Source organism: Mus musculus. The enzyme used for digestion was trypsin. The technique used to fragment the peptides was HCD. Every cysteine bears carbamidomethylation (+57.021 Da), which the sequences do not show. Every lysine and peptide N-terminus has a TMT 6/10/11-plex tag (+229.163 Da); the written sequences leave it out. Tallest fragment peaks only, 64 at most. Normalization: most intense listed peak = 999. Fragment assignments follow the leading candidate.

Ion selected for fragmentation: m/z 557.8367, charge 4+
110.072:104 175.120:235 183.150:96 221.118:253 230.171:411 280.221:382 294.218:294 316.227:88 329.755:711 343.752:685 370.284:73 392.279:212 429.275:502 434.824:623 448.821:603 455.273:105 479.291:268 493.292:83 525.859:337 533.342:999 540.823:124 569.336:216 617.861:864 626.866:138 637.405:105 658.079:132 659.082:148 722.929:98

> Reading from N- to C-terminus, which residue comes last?
Arginine, R.

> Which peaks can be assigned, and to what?
175.120 is y1 | 230.171 is whole tag | 294.218 is b1²⁺ | 316.227 is y3²⁺ | 343.752 is b2²⁺ | 392.279 is b3²⁺ | 429.275 is y5²⁺ | 448.821 is b4²⁺ | 525.859 is b6²⁺ | 533.342 is precursor-H3PO4⁴⁺ | 540.823 is y8-H3PO4²⁺ | 569.336 is y9-H3PO4²⁺ | 617.861 is y10-H3PO4²⁺ | 637.405 is b9-H3PO4²⁺ | 722.929 is y12-H3PO4²⁺

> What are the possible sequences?
  KVPLPGPGS(+79.97)PEVKR - near certain

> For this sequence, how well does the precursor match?
The calculated m/z equals 557.8338; accordingly, the error equals +5.1 ppm.

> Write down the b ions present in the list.
b1, b2, b3, b4 and b6.

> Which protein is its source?
Caskin-1 (Caskin1, Q6P9K8), residues 1251 to 1264.